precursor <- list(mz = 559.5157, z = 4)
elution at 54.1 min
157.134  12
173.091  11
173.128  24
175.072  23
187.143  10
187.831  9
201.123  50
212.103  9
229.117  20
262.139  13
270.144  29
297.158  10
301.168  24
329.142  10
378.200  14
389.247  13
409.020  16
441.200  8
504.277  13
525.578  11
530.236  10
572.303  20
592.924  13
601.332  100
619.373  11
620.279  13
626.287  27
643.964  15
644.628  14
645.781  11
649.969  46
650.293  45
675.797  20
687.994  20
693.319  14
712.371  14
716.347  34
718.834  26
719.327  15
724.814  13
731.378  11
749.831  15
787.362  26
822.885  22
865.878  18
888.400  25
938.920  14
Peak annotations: 175.072 -> b_2, 262.139 -> y_2, 270.144 -> b_3-H2O, 329.142 -> internal NVD, 572.303 -> y_5, 626.287 -> y_17+++, 649.969 -> y_18+++, 718.834 -> y_13++, 787.362 -> y_14++, 822.885 -> y_15++, 888.400 -> y_16++, 938.920 -> y_17++
Candidates, best first:
1) SSLATMAHAQSLVEAQPNVDK, carrying a calcium ion in place of two protons (+37.947 Da) at an undetermined site (prob. 0.40)
2) other (prob. 0.60)

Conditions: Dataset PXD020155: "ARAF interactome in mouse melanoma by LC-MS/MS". The specimen is from Mus musculus. Experimental condition: strain: NRAS-mutated mouse melanoma cells; material: cultured melanoma cells; medium: HAM F-12 with 10% fetal bovine serum; extract: anti-ARAF immunoprecipitation, on-bead tryptic digest. Proteins were proteolysed with trypsin. The instrument was Q Exactive HF-X, and the fragmentation method was HCD.